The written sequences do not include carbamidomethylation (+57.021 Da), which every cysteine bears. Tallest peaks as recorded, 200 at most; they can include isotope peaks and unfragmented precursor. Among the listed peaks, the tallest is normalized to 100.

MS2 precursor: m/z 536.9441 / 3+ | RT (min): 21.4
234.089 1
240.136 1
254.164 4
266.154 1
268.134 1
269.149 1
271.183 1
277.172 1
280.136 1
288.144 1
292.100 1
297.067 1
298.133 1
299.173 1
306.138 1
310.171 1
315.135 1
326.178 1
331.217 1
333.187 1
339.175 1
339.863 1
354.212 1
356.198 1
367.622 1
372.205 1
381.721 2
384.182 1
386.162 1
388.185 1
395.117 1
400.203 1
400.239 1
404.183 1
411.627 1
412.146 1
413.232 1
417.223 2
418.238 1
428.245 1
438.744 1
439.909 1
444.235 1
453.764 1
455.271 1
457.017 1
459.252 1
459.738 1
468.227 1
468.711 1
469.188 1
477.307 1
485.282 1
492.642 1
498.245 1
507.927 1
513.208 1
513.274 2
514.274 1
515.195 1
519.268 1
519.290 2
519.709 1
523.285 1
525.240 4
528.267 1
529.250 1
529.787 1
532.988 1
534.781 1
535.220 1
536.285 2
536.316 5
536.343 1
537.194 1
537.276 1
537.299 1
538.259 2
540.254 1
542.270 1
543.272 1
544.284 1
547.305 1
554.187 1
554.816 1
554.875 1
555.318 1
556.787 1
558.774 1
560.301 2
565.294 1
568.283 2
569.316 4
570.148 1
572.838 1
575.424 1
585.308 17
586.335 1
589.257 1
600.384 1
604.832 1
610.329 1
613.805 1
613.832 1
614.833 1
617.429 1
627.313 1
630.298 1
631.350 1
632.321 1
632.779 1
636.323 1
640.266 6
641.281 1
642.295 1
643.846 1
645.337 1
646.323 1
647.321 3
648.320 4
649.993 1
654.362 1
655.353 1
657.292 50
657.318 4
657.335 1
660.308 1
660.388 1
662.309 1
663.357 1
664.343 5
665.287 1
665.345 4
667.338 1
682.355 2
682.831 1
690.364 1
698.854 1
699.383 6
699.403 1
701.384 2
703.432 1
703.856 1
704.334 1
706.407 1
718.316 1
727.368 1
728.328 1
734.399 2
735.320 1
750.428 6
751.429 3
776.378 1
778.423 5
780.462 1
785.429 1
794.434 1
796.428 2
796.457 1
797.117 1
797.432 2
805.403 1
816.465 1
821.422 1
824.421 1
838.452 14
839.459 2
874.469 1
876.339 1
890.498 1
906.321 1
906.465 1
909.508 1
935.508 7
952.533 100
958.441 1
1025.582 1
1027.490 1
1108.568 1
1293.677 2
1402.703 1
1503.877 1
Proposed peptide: RAQGEDPRYFTLR (0.90)
Mods: none
Chemical formula: C70H109N23O21
Calculated mass: 1607.8168 Da
Mass error: -4.0 ppm
Share of listed intensity explained: 52%
Backbone bonds with an ion: 6 of 12
Precursor neutral mass: 1607.810 Da
Order not fixed by the main ion series: R1-Q3, Y9-R13
Peak identities:
b3-17 339.175
b3 356.198
int(AQGE) 386.162
b4 413.232
int(PRY) 417.223
y6(2+) 428.245
a5 514.274
y4-17 519.290
b5-17 525.240
b5 542.270
int(RYFT) 568.283
y10(2+) 627.313
b6-17 640.266
b6 657.292
y5-17 682.355
y11-17(2+) 682.831
y5 699.383
int(PRYFTL) 778.423
y6-17 838.452
y6-17 13C 839.459
y7-17 935.508
y7 952.533

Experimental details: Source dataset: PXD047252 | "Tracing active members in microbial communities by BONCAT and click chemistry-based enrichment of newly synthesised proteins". The study covers Saccharomyces cerevisiae and Escherichia coli str. K-12 substr. W3110. Recorded for this sample: extract: newly synthesised protein eluate (amino acid-blocked streptavidin beads). Protein cleavage by trypsin. Data were collected on Bruker Daltonics timsTOF series.